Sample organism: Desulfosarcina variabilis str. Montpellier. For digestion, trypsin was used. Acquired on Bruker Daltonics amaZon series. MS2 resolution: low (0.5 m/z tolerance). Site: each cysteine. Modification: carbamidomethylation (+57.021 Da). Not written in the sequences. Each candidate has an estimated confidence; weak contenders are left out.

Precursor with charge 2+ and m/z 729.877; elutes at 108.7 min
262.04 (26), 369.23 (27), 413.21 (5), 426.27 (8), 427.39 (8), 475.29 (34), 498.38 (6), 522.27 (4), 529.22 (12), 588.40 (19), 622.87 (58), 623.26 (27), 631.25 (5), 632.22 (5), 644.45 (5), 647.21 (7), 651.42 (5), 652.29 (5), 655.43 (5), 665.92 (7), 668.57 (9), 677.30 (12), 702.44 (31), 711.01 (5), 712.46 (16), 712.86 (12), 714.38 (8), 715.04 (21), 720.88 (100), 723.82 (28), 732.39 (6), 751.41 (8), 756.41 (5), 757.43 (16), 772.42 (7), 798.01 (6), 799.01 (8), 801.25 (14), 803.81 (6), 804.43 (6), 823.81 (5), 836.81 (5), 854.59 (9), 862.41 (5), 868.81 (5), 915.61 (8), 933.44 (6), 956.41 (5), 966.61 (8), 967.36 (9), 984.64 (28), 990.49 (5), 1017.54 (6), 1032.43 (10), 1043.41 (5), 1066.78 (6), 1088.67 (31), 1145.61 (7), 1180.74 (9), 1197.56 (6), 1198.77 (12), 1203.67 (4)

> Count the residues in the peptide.
Peptide length = 14 residues.

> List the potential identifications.
GVVDASDLNLNVSR (0.99)

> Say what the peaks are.
475.29 is y4 | 529.22 is b6 | 588.40 is y5 | 644.45 is b7 | 702.44 is y6 | 720.88 is p-H2O^2 | 757.43 is b8 | 966.61 is b10-H2O | 984.64 is b10 | 1017.54 is y9 | 1088.67 is y10 | 1197.56 is b12 | 1203.67 is y11

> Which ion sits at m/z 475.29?
You are looking at y4 at m/z 475.29, which corresponds to the last 4 residues (NVSR), charge 1+.

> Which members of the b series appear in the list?
b6, b7, b8, b10 and b12.